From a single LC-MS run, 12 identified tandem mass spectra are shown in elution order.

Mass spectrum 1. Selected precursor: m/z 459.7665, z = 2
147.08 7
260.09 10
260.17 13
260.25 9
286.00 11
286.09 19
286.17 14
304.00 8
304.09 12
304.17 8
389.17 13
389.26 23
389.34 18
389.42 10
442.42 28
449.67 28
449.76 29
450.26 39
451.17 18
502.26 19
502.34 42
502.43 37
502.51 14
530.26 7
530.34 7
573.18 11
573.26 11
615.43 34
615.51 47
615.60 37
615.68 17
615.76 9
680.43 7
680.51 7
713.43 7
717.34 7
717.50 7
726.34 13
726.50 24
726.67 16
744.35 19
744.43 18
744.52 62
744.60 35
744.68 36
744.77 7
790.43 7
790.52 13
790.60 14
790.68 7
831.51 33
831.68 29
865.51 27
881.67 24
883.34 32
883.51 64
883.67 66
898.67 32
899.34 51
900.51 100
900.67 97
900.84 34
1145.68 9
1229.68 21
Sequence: SSEILNKK (confidence 90%)
Mods: none; Error: +0.3 ppm; Measured neutral mass: 917.518 Da
Interpreted peaks:
147.08 7 ?
260.09 10 ?
260.17 13 ?
260.25 9 ?
286.00 11 ?
286.09 19 b3-H2O+
286.17 14 ?
304.00 8 ?
304.09 12 b3+
304.17 8 ?
389.17 13 ?
389.26 23 y3+
389.34 18 ?
389.42 10 ?
442.42 28 ?
449.67 28 ?
449.76 29 ?
450.26 39 ?
451.17 18 ?
502.26 19 ?
502.34 42 y4+
502.43 37 ?
502.51 14 ?
530.26 7 ?
530.34 7 b5+
573.18 11 ?
573.26 11 ?
615.43 34 ?
615.51 47 y5+
615.60 37 ?
615.68 17 ?
615.76 9 ?
680.43 7 ?
680.51 7 ?
713.43 7 ?
717.34 7 ?
717.50 7 ?
726.34 13 ?
726.50 24 y6-H2O+
726.67 16 ?
744.35 19 ?
744.43 18 ?
744.52 62 y6+
744.60 35 ?
744.68 36 ?
744.77 7 ?
790.43 7 ?
790.52 13 ?
790.60 14 ?
790.68 7 ?
831.51 33 y7+
831.68 29 ?
865.51 27 ?
881.67 24 ?
883.34 32 ?
883.51 64 ?
883.67 66 ?
898.67 32 ?
899.34 51 ?
900.51 100 ?
900.67 97 ?
900.84 34 ?
1145.68 9 ?
1229.68 21 ?

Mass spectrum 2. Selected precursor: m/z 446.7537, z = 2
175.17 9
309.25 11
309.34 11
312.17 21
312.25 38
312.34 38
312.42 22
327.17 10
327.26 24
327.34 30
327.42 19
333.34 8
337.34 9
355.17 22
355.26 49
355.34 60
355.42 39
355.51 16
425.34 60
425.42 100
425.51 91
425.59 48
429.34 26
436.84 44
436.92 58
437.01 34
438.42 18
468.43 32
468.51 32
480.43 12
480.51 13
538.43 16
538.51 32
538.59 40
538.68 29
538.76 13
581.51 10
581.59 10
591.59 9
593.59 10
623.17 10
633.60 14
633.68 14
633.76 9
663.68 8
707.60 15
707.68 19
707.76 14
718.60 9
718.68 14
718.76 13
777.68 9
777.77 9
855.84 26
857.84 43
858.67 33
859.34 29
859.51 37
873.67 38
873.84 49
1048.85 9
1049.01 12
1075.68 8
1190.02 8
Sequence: (-17.03)-QGSVIIHR (confidence 90%)
Mods: cyclisation to pyroglutamate on the N-terminus; Error: +0.2 ppm; Measured neutral mass: 891.493 Da
Interpreted peaks:
175.17 9 y1+
309.25 11 ?
309.34 11 ?
312.17 21 ?
312.25 38 y2+
312.34 38 ?
312.42 22 ?
327.17 10 ?
327.26 24 ?
327.34 30 ?
327.42 19 ?
333.34 8 ?
337.34 9 b4-H2O+
355.17 22 ?
355.26 49 ?
355.34 60 b4+
355.42 39 ?
355.51 16 ?
425.34 60 ?
425.42 100 y3+
425.51 91 ?
425.59 48 ?
429.34 26 ?
436.84 44 ?
436.92 58 ?
437.01 34 ?
438.42 18 ?
468.43 32 b5+
468.51 32 ?
480.43 12 ?
480.51 13 ?
538.43 16 ?
538.51 32 ?
538.59 40 y4+
538.68 29 ?
538.76 13 ?
581.51 10 ?
581.59 10 b6+
591.59 9 ?
593.59 10 ?
623.17 10 ?
633.60 14 ?
633.68 14 ?
633.76 9 ?
663.68 8 ?
707.60 15 ?
707.68 19 y6-NH3+
707.76 14 ?
718.60 9 ?
718.68 14 b7+
718.76 13 ?
777.68 9 ?
777.77 9 ?
855.84 26 ?
857.84 43 ?
858.67 33 ?
859.34 29 ?
859.51 37 ?
873.67 38 ?
873.84 49 ?
1048.85 9 ?
1049.01 12 ?
1075.68 8 ?
1190.02 8 ?

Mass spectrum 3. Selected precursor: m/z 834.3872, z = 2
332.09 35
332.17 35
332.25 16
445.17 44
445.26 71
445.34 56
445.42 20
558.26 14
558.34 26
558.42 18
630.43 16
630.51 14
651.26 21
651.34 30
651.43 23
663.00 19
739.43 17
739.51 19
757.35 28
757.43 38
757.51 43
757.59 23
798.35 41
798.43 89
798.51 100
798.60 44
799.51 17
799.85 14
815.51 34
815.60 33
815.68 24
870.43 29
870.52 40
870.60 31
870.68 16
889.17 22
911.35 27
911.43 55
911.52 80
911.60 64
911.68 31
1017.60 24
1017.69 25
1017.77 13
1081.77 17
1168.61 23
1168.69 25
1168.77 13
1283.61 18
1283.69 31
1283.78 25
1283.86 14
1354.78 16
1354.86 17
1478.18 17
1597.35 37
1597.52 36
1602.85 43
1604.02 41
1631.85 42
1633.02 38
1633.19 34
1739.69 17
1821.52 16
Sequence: GGQAADSGIIFNDQM(+15.99)K (confidence 90%)
Mods: oxidation on M15; Error: -1.3 ppm; Measured neutral mass: 1666.760 Da
Interpreted peaks:
332.09 35 ?
332.17 35 ?
332.25 16 ?
445.17 44 ?
445.26 71 ?
445.34 56 ?
445.42 20 ?
558.26 14 ?
558.34 26 ?
558.42 18 ?
630.43 16 ?
630.51 14 ?
651.26 21 ?
651.34 30 y5+
651.43 23 ?
663.00 19 ?
739.43 17 ?
739.51 19 b9-H2O+
757.35 28 ?
757.43 38 ?
757.51 43 b9+
757.59 23 ?
798.35 41 ?
798.43 89 ?
798.51 100 y6+
798.60 44 ?
799.51 17 ?
799.85 14 ?
815.51 34 ?
815.60 33 ?
815.68 24 ?
870.43 29 ?
870.52 40 b10+
870.60 31 ?
870.68 16 ?
889.17 22 ?
911.35 27 ?
911.43 55 ?
911.52 80 y7+
911.60 64 ?
911.68 31 ?
1017.60 24 ?
1017.69 25 b11+
1017.77 13 ?
1081.77 17 y9+
1168.61 23 ?
1168.69 25 y10+
1168.77 13 ?
1283.61 18 ?
1283.69 31 y11+
1283.78 25 ?
1283.86 14 ?
1354.78 16 ?
1354.86 17 y12+
1478.18 17 ?
1597.35 37 ?
1597.52 36 ?
1602.85 43 ?
1604.02 41 ?
1631.85 42 ?
1633.02 38 ?
1633.19 34 ?
1739.69 17 ?
1821.52 16 ?

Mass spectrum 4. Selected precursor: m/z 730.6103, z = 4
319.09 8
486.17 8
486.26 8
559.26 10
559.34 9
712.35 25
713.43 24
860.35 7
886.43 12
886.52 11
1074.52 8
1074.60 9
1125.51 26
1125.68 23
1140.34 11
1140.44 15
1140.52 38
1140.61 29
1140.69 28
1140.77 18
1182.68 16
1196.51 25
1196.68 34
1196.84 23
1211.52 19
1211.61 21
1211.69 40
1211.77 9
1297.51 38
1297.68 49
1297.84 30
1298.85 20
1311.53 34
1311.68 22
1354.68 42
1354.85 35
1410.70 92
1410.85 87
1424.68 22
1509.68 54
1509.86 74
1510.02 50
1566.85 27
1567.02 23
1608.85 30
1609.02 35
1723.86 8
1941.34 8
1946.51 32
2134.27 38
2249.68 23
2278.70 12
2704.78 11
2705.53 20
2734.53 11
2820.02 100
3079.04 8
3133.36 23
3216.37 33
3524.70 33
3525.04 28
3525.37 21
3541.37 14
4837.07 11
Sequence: AGSYEDC(+57.02)KDADVVVITAGRPQKPGETR (confidence 90%)
Mods: carbamidomethylation on C7; Error: -2.4 ppm; Measured neutral mass: 2918.412 Da
Interpreted peaks:
319.09 8 ?
486.17 8 ?
486.26 8 ?
559.26 10 y5+
559.34 9 ?
712.35 25 ?
713.43 24 ?
860.35 7 ?
886.43 12 ?
886.52 11 ?
1074.52 8 ?
1074.60 9 ?
1125.51 26 y10+
1125.68 23 ?
1140.34 11 y21-H2O++
1140.44 15 ?
1140.52 38 ?
1140.61 29 ?
1140.69 28 ?
1140.77 18 ?
1182.68 16 ?
1196.51 25 ?
1196.68 34 y11+
1196.84 23 ?
1211.52 19 ?
1211.61 21 ?
1211.69 40 ?
1211.77 9 ?
1297.51 38 ?
1297.68 49 y12+
1297.84 30 ?
1298.85 20 ?
1311.53 34 b12+
1311.68 22 ?
1354.68 42 ?
1354.85 35 ?
1410.70 92 ?
1410.85 87 y13+
1424.68 22 y26++
1509.68 54 ?
1509.86 74 y14+
1510.02 50 ?
1566.85 27 ?
1567.02 23 ?
1608.85 30 ?
1609.02 35 y15+
1723.86 8 b16+
1941.34 8 ?
1946.51 32 ?
2134.27 38 ?
2249.68 23 ?
2278.70 12 ?
2704.78 11 ?
2705.53 20 ?
2734.53 11 ?
2820.02 100 ?
3079.04 8 ?
3133.36 23 ?
3216.37 33 ?
3524.70 33 ?
3525.04 28 ?
3525.37 21 ?
3541.37 14 ?
4837.07 11 ?

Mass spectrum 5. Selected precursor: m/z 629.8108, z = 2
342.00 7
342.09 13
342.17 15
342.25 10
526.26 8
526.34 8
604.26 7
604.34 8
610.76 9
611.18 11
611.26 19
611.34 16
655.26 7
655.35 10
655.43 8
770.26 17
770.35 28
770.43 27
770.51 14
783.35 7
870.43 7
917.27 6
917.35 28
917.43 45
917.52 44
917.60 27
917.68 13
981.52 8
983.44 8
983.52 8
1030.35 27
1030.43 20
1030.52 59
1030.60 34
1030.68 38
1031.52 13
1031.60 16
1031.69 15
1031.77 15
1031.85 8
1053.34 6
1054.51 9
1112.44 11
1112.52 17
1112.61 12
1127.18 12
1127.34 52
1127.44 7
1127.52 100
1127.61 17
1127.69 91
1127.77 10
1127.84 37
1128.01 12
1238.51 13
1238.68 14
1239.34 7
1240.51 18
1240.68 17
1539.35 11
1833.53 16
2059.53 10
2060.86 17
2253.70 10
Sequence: MPIFDEHLEK (confidence 90%)
Mods: none; Error: +0.5 ppm; Measured neutral mass: 1257.607 Da
Interpreted peaks:
342.00 7 ?
342.09 13 ?
342.17 15 b3+
342.25 10 ?
526.26 8 ?
526.34 8 y4+
604.26 7 ?
604.34 8 b5+
610.76 9 ?
611.18 11 ?
611.26 19 ?
611.34 16 ?
655.26 7 ?
655.35 10 y5+
655.43 8 ?
770.26 17 ?
770.35 28 y6+
770.43 27 ?
770.51 14 ?
783.35 7 ?
870.43 7 b7+
917.27 6 ?
917.35 28 ?
917.43 45 y7+
917.52 44 ?
917.60 27 ?
917.68 13 ?
981.52 8 ?
983.44 8 b8+
983.52 8 ?
1030.35 27 ?
1030.43 20 ?
1030.52 59 y8+
1030.60 34 ?
1030.68 38 ?
1031.52 13 ?
1031.60 16 ?
1031.69 15 ?
1031.77 15 ?
1031.85 8 ?
1053.34 6 ?
1054.51 9 ?
1112.44 11 ?
1112.52 17 b9+
1112.61 12 ?
1127.18 12 ?
1127.34 52 ?
1127.44 7 ?
1127.52 100 y9+
1127.61 17 ?
1127.69 91 ?
1127.77 10 ?
1127.84 37 ?
1128.01 12 ?
1238.51 13 ?
1238.68 14 ?
1239.34 7 ?
1240.51 18 ?
1240.68 17 ?
1539.35 11 ?
1833.53 16 ?
2059.53 10 ?
2060.86 17 ?
2253.70 10 ?

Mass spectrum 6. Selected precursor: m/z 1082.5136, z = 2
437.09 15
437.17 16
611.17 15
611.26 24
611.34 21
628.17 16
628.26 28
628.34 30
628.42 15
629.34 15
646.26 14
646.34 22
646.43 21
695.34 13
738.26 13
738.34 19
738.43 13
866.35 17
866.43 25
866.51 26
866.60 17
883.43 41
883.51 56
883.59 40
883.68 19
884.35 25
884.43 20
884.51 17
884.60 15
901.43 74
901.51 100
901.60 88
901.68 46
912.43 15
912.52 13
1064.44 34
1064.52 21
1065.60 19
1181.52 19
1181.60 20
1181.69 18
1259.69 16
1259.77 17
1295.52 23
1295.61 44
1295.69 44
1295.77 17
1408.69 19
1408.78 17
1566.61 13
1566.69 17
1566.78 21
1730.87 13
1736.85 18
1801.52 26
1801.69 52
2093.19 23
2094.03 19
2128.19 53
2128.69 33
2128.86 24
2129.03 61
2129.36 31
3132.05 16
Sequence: (-17.03)-QSQTGLSALNGGNEELFSNSK (confidence 90%)
Mods: cyclisation to pyroglutamate on the N-terminus; Error: +2.1 ppm; Measured neutral mass: 2163.013 Da
Interpreted peaks:
437.09 15 ?
437.17 16 ?
611.17 15 ?
611.26 24 ?
611.34 21 ?
628.17 16 ?
628.26 28 ?
628.34 30 ?
628.42 15 ?
629.34 15 ?
646.26 14 ?
646.34 22 ?
646.43 21 ?
695.34 13 y6+
738.26 13 ?
738.34 19 b8-H2O+
738.43 13 ?
866.35 17 ?
866.43 25 ?
866.51 26 ?
866.60 17 ?
883.43 41 ?
883.51 56 ?
883.59 40 ?
883.68 19 ?
884.35 25 ?
884.43 20 ?
884.51 17 ?
884.60 15 ?
901.43 74 ?
901.51 100 ?
901.60 88 ?
901.68 46 ?
912.43 15 ?
912.52 13 ?
1064.44 34 ?
1064.52 21 ?
1065.60 19 ?
1181.52 19 ?
1181.60 20 y11+
1181.69 18 ?
1259.69 16 ?
1259.77 17 ?
1295.52 23 ?
1295.61 44 y12+
1295.69 44 ?
1295.77 17 ?
1408.69 19 y13+
1408.78 17 ?
1566.61 13 ?
1566.69 17 ?
1566.78 21 y15+
1730.87 13 ?
1736.85 18 y17+
1801.52 26 ?
1801.69 52 ?
2093.19 23 ?
2094.03 19 ?
2128.19 53 ?
2128.69 33 ?
2128.86 24 ?
2129.03 61 ?
2129.36 31 ?
3132.05 16 ?

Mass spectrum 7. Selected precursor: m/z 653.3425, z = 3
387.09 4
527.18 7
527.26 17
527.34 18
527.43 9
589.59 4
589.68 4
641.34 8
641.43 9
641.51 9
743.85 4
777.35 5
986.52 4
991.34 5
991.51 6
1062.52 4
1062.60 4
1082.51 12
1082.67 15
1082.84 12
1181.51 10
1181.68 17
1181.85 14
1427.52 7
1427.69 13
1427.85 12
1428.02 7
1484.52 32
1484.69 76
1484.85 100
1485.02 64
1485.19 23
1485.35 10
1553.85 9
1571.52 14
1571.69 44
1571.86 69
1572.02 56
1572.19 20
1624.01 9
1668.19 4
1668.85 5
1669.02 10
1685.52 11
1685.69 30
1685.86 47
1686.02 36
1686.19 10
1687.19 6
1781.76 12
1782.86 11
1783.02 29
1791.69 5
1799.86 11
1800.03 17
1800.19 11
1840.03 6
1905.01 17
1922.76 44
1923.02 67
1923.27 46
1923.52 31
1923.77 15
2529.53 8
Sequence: TGNNSGMDVSNLLKPALAR (confidence 90%)
Mods: none; Error: +0.3 ppm; Measured neutral mass: 1957.006 Da
Interpreted peaks:
387.09 4 b4+
527.18 7 ?
527.26 17 ?
527.34 18 y5+
527.43 9 ?
589.59 4 ?
589.68 4 ?
641.34 8 ?
641.43 9 ?
641.51 9 ?
743.85 4 ?
777.35 5 b8+
986.52 4 ?
991.34 5 ?
991.51 6 ?
1062.52 4 ?
1062.60 4 ?
1082.51 12 ?
1082.67 15 y10+
1082.84 12 ?
1181.51 10 ?
1181.68 17 y11+
1181.85 14 ?
1427.52 7 ?
1427.69 13 y13+
1427.85 12 ?
1428.02 7 ?
1484.52 32 ?
1484.69 76 ?
1484.85 100 y14+
1485.02 64 ?
1485.19 23 ?
1485.35 10 ?
1553.85 9 y15-H2O+
1571.52 14 ?
1571.69 44 ?
1571.86 69 y15+
1572.02 56 ?
1572.19 20 ?
1624.01 9 ?
1668.19 4 ?
1668.85 5 y16-NH3+
1669.02 10 ?
1685.52 11 ?
1685.69 30 ?
1685.86 47 y16+
1686.02 36 ?
1686.19 10 ?
1687.19 6 ?
1781.76 12 ?
1782.86 11 ?
1783.02 29 y17-NH3+
1791.69 5 ?
1799.86 11 ?
1800.03 17 y17+
1800.19 11 ?
1840.03 6 y18-NH3+
1905.01 17 ?
1922.76 44 ?
1923.02 67 ?
1923.27 46 ?
1923.52 31 ?
1923.77 15 ?
2529.53 8 ?

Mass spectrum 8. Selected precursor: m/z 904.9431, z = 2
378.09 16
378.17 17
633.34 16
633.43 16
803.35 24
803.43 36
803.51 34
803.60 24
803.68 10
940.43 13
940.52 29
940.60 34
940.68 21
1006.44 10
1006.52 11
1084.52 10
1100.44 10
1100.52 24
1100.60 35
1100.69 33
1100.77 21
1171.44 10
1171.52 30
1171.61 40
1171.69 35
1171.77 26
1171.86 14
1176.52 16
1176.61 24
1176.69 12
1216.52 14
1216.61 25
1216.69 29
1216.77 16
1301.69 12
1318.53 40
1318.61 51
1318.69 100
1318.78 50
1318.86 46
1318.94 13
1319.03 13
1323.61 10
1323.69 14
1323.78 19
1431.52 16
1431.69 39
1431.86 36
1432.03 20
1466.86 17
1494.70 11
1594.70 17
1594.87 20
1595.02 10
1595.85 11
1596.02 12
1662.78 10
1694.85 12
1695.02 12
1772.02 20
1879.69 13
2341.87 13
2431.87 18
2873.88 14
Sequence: DVYIFAC(+57.02)HGLFNGPAK (confidence 99%)
Mods: carbamidomethylation on C7; Error: +0.0 ppm; Measured neutral mass: 1807.872 Da
Interpreted peaks:
378.09 16 ?
378.17 17 b3+
633.34 16 ?
633.43 16 y6+
803.35 24 ?
803.43 36 y8+
803.51 34 ?
803.60 24 ?
803.68 10 ?
940.43 13 ?
940.52 29 ?
940.60 34 y9+
940.68 21 ?
1006.44 10 ?
1006.52 11 b8+
1084.52 10 ?
1100.44 10 ?
1100.52 24 ?
1100.60 35 y10+
1100.69 33 ?
1100.77 21 ?
1171.44 10 ?
1171.52 30 ?
1171.61 40 y11+
1171.69 35 ?
1171.77 26 ?
1171.86 14 ?
1176.52 16 ?
1176.61 24 b10+
1176.69 12 ?
1216.52 14 ?
1216.61 25 ?
1216.69 29 ?
1216.77 16 ?
1301.69 12 y12-NH3+
1318.53 40 ?
1318.61 51 ?
1318.69 100 y12+
1318.78 50 ?
1318.86 46 ?
1318.94 13 ?
1319.03 13 ?
1323.61 10 ?
1323.69 14 ?
1323.78 19 b11+
1431.52 16 ?
1431.69 39 y13+
1431.86 36 ?
1432.03 20 ?
1466.86 17 ?
1494.70 11 b13+
1594.70 17 ?
1594.87 20 y14+
1595.02 10 ?
1595.85 11 ?
1596.02 12 ?
1662.78 10 b15+
1694.85 12 ?
1695.02 12 ?
1772.02 20 ?
1879.69 13 ?
2341.87 13 ?
2431.87 18 ?
2873.88 14 ?

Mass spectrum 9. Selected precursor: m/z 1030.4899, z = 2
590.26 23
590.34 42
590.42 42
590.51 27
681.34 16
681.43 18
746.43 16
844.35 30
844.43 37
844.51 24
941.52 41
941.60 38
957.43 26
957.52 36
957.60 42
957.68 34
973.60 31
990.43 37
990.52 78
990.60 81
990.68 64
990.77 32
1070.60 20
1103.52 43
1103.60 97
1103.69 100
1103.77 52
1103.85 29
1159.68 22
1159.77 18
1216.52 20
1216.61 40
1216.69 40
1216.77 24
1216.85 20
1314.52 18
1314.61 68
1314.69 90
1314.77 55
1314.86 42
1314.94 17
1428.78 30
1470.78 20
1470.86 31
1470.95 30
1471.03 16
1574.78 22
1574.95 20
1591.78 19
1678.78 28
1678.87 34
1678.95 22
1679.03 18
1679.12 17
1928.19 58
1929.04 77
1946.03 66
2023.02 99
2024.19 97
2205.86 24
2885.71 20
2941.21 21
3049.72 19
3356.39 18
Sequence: NPGISYNPLFIYGESGM(+15.99)GK (confidence 90%)
Mods: oxidation on M17; Error: -3.3 ppm; Measured neutral mass: 2058.965 Da
Interpreted peaks:
590.26 23 ?
590.34 42 ?
590.42 42 ?
590.51 27 ?
681.34 16 ?
681.43 18 y7+
746.43 16 b7+
844.35 30 ?
844.43 37 y8+
844.51 24 ?
941.52 41 ?
941.60 38 ?
957.43 26 ?
957.52 36 ?
957.60 42 y9+
957.68 34 ?
973.60 31 y18++
990.43 37 ?
990.52 78 ?
990.60 81 ?
990.68 64 ?
990.77 32 ?
1070.60 20 ?
1103.52 43 ?
1103.60 97 ?
1103.69 100 b10+
1103.77 52 ?
1103.85 29 ?
1159.68 22 ?
1159.77 18 ?
1216.52 20 ?
1216.61 40 ?
1216.69 40 b11+
1216.77 24 ?
1216.85 20 ?
1314.52 18 ?
1314.61 68 ?
1314.69 90 y12+
1314.77 55 ?
1314.86 42 ?
1314.94 17 ?
1428.78 30 y13+
1470.78 20 ?
1470.86 31 ?
1470.95 30 ?
1471.03 16 ?
1574.78 22 y14-NH3+
1574.95 20 ?
1591.78 19 y14+
1678.78 28 ?
1678.87 34 y15+
1678.95 22 ?
1679.03 18 ?
1679.12 17 ?
1928.19 58 ?
1929.04 77 ?
1946.03 66 y18+
2023.02 99 ?
2024.19 97 ?
2205.86 24 ?
2885.71 20 ?
2941.21 21 ?
3049.72 19 ?
3356.39 18 ?

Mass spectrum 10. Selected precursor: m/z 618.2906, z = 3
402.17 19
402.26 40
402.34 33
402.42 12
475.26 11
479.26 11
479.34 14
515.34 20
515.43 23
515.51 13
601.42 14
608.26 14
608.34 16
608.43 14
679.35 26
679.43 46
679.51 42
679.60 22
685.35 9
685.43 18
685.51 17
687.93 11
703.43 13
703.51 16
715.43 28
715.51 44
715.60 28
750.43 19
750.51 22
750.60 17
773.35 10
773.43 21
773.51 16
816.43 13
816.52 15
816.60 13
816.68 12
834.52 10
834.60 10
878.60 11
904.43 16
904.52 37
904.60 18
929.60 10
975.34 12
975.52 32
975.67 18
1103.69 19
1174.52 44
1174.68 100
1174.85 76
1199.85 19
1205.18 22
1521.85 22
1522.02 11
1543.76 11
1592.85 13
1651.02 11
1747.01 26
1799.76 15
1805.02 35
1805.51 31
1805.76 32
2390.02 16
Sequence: MAELEQAMAQAAEFANK (confidence 90%)
Mods: none; Error: +0.2 ppm; Measured neutral mass: 1851.850 Da
Interpreted peaks:
402.17 19 ?
402.26 40 ?
402.34 33 ?
402.42 12 ?
475.26 11 y9++
479.26 11 ?
479.34 14 y4+
515.34 20 ?
515.43 23 ?
515.51 13 ?
601.42 14 ?
608.26 14 ?
608.34 16 y5+
608.43 14 ?
679.35 26 ?
679.43 46 y6+
679.51 42 ?
679.60 22 ?
685.35 9 ?
685.43 18 b6-NH3+
685.51 17 ?
687.93 11 b13++
703.43 13 ?
703.51 16 ?
715.43 28 ?
715.51 44 ?
715.60 28 ?
750.43 19 ?
750.51 22 y7+
750.60 17 ?
773.35 10 ?
773.43 21 b7+
773.51 16 ?
816.43 13 ?
816.52 15 ?
816.60 13 ?
816.68 12 ?
834.52 10 ?
834.60 10 ?
878.60 11 y8+
904.43 16 ?
904.52 37 b8+
904.60 18 ?
929.60 10 ?
975.34 12 ?
975.52 32 b9+
975.67 18 ?
1103.69 19 b10+
1174.52 44 ?
1174.68 100 b11+
1174.85 76 ?
1199.85 19 ?
1205.18 22 ?
1521.85 22 y14+ or b14+
1522.02 11 ?
1543.76 11 ?
1592.85 13 b15+
1651.02 11 y15+
1747.01 26 ?
1799.76 15 ?
1805.02 35 ?
1805.51 31 ?
1805.76 32 ?
2390.02 16 ?

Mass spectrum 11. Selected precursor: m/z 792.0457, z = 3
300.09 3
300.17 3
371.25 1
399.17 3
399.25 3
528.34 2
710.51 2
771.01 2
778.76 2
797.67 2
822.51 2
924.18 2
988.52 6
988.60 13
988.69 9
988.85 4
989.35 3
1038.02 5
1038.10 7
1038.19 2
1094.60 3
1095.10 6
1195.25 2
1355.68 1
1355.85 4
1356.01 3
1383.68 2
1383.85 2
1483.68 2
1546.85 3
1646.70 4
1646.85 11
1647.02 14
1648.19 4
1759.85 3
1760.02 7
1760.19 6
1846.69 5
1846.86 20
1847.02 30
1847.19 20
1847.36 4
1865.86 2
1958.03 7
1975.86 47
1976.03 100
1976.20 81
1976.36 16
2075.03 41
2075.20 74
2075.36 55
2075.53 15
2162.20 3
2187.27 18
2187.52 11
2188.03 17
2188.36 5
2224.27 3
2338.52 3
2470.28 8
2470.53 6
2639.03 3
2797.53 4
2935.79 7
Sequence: DALVESLYQAYTDNDWTNKK (confidence 90%)
Mods: none; Error: +1.2 ppm; Measured neutral mass: 2373.115 Da
Interpreted peaks:
300.09 3 ?
300.17 3 b3+
371.25 1 ?
399.17 3 ?
399.25 3 b4+
528.34 2 b5+
710.51 2 ?
771.01 2 ?
778.76 2 ?
797.67 2 ?
822.51 2 ?
924.18 2 ?
988.52 6 ?
988.60 13 y16++
988.69 9 ?
988.85 4 ?
989.35 3 ?
1038.02 5 ?
1038.10 7 y17++
1038.19 2 ?
1094.60 3 y18++
1095.10 6 ?
1195.25 2 ?
1355.68 1 ?
1355.85 4 y11+
1356.01 3 ?
1383.68 2 ?
1383.85 2 ?
1483.68 2 y12+
1546.85 3 ?
1646.70 4 ?
1646.85 11 ?
1647.02 14 y13+
1648.19 4 y13+ 13C
1759.85 3 ?
1760.02 7 y14+
1760.19 6 ?
1846.69 5 ?
1846.86 20 ?
1847.02 30 y15+
1847.19 20 ?
1847.36 4 ?
1865.86 2 ?
1958.03 7 ?
1975.86 47 ?
1976.03 100 y16+
1976.20 81 ?
1976.36 16 ?
2075.03 41 ?
2075.20 74 y17+
2075.36 55 ?
2075.53 15 ?
2162.20 3 ?
2187.27 18 ?
2187.52 11 ?
2188.03 17 ?
2188.36 5 ?
2224.27 3 ?
2338.52 3 ?
2470.28 8 ?
2470.53 6 ?
2639.03 3 ?
2797.53 4 ?
2935.79 7 ?

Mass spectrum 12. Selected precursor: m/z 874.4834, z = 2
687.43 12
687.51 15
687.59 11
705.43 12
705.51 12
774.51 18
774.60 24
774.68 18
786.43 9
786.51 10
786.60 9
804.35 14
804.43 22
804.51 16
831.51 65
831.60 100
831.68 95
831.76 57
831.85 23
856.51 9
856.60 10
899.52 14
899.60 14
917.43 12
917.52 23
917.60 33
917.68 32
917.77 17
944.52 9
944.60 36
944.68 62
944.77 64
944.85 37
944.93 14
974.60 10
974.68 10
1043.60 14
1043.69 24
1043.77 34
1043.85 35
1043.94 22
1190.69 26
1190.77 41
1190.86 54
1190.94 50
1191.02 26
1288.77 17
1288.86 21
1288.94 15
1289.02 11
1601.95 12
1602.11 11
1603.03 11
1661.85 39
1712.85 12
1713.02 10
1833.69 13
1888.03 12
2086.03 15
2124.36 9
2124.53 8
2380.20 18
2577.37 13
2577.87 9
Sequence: ASQGDVFVLGSNLSLLK (confidence 90%)
Mods: none; Error: +0.4 ppm; Measured neutral mass: 1746.952 Da
Interpreted peaks:
687.43 12 ?
687.51 15 ?
687.59 11 y6+
705.43 12 ?
705.51 12 b7+
774.51 18 ?
774.60 24 y7+
774.68 18 ?
786.43 9 ?
786.51 10 b8-H2O+
786.60 9 ?
804.35 14 ?
804.43 22 b8+
804.51 16 ?
831.51 65 ?
831.60 100 y8+
831.68 95 ?
831.76 57 ?
831.85 23 ?
856.51 9 ?
856.60 10 ?
899.52 14 b9-H2O+
899.60 14 ?
917.43 12 ?
917.52 23 ?
917.60 33 b9+
917.68 32 ?
917.77 17 ?
944.52 9 ?
944.60 36 ?
944.68 62 ?
944.77 64 y9+
944.85 37 ?
944.93 14 ?
974.60 10 ?
974.68 10 b10+
1043.60 14 ?
1043.69 24 ?
1043.77 34 ?
1043.85 35 y10+
1043.94 22 ?
1190.69 26 ?
1190.77 41 ?
1190.86 54 y11+
1190.94 50 ?
1191.02 26 ?
1288.77 17 ?
1288.86 21 b13+
1288.94 15 ?
1289.02 11 ?
1601.95 12 b16+
1602.11 11 ?
1603.03 11 ?
1661.85 39 ?
1712.85 12 ?
1713.02 10 ?
1833.69 13 ?
1888.03 12 ?
2086.03 15 ?
2124.36 9 ?
2124.53 8 ?
2380.20 18 ?
2577.37 13 ?
2577.87 9 ?

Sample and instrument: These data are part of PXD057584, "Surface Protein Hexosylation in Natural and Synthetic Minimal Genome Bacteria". The study covers Mycoplasmoides genitalium G37 and Mycoplasma mycoides subsp. capri str. GM12. Stationary-phase cells grown in SP4 with maltose, PBS-washed, osmotically lysed, membranes pelleted at 36,000 x g; Rapigest, reduction/alkylation, trypsin/Lys-C digest, C18 cleanup; nanoLC C18 on Orbitrap Velos Pro, top-18 CID DDA. Sample details: strain: JCVI-Syn3A; material: membrane-enriched cell fraction; genotype: synthetic minimal genome; medium: SP4 medium with 3 mg/mL maltose; time: stationary phase; extract: trypsin/Lys-C digest, C18 cleanup. enzyme=trypsin. Data acquired on LTQ Orbitrap Velos Pro. MS2 resolution: low (0.5 m/z tolerance).